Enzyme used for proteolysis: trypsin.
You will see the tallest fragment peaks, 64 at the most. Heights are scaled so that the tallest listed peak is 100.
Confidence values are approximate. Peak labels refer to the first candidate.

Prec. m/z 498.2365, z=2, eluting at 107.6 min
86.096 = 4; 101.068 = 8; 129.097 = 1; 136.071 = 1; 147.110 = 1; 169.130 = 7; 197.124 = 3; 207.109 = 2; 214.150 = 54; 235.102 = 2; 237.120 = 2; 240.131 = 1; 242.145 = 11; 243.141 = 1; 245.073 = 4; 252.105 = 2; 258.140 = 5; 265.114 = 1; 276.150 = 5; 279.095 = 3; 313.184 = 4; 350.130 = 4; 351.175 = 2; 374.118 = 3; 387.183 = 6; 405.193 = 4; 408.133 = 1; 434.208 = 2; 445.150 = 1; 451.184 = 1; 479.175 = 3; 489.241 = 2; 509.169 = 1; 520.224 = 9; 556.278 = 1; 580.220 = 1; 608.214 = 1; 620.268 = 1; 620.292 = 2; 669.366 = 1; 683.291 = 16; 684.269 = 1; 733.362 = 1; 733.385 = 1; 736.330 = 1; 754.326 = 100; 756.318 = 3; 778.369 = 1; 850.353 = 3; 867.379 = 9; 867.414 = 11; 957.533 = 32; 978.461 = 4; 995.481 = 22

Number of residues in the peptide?
It contains 8 residues.

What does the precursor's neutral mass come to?
In daltons, 994.458, from (m/z − 1.00728) × 2.

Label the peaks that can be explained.
86.096 = imm L/I, 147.110 = y1, 214.150 = a2, 242.145 = b2, 245.073 = internal DE, 252.105 = y4-NH3^2, 258.140 = y2-H2O, 276.150 = y2, 279.095 = internal YD, 313.184 = b3, 350.130 = internal AYD, 374.118 = internal DEE, 387.183 = y3-H2O, 405.193 = y3, 434.208 = y7^2, 479.175 = internal AYDE, 489.241 = precursor-H2O^2, 520.224 = y4, 683.291 = y5, 754.326 = y6, 867.414 = y7

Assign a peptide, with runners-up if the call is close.
[+57.0215]-AIAYDEEK, very likely

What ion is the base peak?
m/z 754.326 is y6: the last 6 residues (AYDEEK), charge 1+.